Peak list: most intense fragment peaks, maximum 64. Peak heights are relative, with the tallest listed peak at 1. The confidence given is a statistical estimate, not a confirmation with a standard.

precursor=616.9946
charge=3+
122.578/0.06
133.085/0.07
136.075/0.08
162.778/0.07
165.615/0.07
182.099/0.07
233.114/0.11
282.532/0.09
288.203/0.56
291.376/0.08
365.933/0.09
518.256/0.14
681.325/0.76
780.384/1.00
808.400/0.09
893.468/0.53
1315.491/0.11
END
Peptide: NGLETLSQLIVYDDIR, probability 0.90
Chemical formula: C81H133N21O28; Theoretical neutral mass: 1847.9629 Da; Mass error: -0.5 ppm; Residues the ladder does not order: N1-L9, I15-R16
Fragment ions: y6 at 780.38; y5 at 681.33; y2 at 288.20; y7 at 893.47; y4 at 518.26; imm. Y at 136.08

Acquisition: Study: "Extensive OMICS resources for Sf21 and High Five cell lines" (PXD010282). Organisms in this study: Spodoptera frugiperda and Trichoplusia ni. The sample: strain: High Five; material: cells; extract: tryptic peptides, high pH reversed-phase prefractionated; method: MaxQuant Andromeda peak list, HCD FTMS. The enzyme used for digestion was trypsin. These are deconvoluted peaks, so an ion of higher charge, the precursor included, can appear at its 1+ m/z.